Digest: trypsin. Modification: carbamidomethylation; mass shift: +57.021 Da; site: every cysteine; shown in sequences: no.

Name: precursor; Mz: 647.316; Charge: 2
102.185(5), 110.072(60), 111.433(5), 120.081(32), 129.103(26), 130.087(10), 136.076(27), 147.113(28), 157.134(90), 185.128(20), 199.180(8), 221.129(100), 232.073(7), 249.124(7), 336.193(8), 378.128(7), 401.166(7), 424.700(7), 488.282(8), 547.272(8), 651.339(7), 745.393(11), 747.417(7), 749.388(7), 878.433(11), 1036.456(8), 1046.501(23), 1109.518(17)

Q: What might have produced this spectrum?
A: {"AIACENFLNNK": "firm, 99%"}

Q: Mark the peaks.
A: immonium F = 120.08; y1-H2O = 129.10; y1-NH3 = 130.09; y1 = 147.11; a2 = 157.13; b2 = 185.13; y4 = 488.28; y6 = 749.39; y7 = 878.43; y9 = 1109.52

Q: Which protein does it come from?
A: LlaJI family restriction endonuclease (F7218_00215, A0A7K1NYQ3, Helicobacter pylori), residues 61 to 71.

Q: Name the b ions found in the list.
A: b2.